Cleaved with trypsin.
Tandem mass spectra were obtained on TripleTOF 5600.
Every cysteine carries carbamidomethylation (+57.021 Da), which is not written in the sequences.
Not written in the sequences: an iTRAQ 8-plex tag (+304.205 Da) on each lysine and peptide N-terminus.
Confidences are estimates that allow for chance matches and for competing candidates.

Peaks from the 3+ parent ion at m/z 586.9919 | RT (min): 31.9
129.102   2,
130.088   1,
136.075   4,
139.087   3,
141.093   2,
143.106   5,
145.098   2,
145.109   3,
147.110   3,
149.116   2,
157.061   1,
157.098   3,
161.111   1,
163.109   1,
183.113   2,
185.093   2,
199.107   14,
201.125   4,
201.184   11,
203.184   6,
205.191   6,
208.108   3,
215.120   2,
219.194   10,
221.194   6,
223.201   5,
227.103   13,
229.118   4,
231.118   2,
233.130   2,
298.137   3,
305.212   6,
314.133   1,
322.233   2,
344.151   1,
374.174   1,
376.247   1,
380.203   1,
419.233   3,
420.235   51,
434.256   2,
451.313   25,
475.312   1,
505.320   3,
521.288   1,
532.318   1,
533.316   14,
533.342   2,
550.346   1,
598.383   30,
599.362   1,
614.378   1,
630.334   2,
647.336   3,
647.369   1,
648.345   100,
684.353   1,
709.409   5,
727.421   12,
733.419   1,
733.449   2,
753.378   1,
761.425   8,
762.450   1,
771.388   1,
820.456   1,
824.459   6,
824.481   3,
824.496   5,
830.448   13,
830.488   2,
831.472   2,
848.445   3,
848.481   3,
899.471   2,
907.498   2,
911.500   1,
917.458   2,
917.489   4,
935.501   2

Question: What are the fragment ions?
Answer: 451.313: y1 | 598.383: y2 | 727.421: y3 | 824.481: y4 | 911.500: y5 | 420.235: b1 | 533.316: b2 | 648.345: b3 | 761.425: b4 | 848.445: b5 | 935.501: b6 | 709.409: y3-H2O | 630.334: b3-H2O | 830.448: b5-H2O | 917.489: b6-H2O | 505.320: a2 | 907.498: a6 | 199.107: internal PE-CO | 227.103: internal PE | 229.118: internal ID | 314.133: internal SPE | 305.212: whole tag

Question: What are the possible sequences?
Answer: DIDISSPEFK (confidence 0.99)

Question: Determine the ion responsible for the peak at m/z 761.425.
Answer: The peak at m/z 761.425 is b4: the first 4 residues (DIDI), charge 1+.

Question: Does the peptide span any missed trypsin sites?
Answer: None.

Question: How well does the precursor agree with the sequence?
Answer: Theoretical m/z = 586.9960, thus error = -6.9 ppm.